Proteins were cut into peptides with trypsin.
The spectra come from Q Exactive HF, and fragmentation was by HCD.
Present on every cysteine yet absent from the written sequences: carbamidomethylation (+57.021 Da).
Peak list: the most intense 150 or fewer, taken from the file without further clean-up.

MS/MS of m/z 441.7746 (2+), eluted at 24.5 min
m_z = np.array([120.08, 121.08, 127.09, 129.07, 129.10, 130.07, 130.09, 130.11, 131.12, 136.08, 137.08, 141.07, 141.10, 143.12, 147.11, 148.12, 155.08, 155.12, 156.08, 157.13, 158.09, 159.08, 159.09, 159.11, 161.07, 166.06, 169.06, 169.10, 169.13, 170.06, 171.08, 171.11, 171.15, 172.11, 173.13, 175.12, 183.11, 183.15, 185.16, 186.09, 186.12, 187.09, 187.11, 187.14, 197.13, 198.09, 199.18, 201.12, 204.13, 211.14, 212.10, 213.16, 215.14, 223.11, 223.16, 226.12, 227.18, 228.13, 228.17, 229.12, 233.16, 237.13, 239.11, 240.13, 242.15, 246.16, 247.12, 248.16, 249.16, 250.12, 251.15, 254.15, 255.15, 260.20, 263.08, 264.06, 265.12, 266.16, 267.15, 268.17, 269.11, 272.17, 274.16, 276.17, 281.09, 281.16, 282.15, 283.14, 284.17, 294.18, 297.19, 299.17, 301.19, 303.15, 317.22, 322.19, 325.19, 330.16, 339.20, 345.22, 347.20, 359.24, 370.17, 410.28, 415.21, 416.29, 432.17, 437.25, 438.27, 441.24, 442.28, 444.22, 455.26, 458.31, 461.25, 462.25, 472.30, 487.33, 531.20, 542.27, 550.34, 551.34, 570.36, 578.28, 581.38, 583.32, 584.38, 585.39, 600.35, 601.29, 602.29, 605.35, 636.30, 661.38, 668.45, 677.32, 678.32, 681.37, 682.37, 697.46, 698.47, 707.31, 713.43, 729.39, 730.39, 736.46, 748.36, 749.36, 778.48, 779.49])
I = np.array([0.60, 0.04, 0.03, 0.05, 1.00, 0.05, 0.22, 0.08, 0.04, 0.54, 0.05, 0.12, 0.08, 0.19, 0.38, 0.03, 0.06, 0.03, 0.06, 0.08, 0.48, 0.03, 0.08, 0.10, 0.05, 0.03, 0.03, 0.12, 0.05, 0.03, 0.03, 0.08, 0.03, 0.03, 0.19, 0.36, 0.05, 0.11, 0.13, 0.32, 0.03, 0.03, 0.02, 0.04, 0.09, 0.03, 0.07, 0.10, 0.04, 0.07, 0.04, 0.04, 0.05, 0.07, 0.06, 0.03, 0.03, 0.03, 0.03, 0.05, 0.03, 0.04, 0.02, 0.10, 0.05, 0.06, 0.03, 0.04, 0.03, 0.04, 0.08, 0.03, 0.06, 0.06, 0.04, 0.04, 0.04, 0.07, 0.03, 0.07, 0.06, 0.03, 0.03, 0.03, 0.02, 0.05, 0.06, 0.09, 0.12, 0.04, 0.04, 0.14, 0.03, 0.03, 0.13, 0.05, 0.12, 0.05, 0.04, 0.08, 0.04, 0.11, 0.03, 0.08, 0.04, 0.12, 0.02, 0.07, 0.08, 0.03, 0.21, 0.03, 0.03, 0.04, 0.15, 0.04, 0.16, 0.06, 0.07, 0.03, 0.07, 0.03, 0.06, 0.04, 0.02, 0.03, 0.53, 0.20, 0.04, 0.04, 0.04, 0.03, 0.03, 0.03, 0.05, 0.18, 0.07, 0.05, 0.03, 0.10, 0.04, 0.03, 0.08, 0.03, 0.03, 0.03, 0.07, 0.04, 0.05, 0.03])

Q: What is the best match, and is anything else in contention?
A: NALPAVGLK
Assignment confidence: confident, 99%

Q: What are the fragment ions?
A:
- 147.11: y1
- 260.20: y2
- 317.22: y3
- 416.29: y4
- 487.33: y5
- 584.38: y6
- 697.46: y7
- 186.09: b2
- 299.17: b3
- 129.10: y1-H2O
- 130.09: y1-NH3
- 169.06: b2-NH3
- 281.16: b3-H2O
- 282.15: b3-NH3
- 158.09: a2
- 228.13: int(AVG)
- 268.17: int(PAV)
- 325.19: int(PAVG)
- 438.27: int(PAVGL)
- 130.11: y1-H2O iso1
- 148.12: y1 iso1
- 187.09: b2 iso1
- 698.47: y7 iso1

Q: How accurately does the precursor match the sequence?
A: The error is +1.4 ppm, given a calculated m/z of 441.7740.

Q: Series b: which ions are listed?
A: b2 and b3.

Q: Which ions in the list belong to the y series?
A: y1, y2, y3, y4, y5, y6 and y7.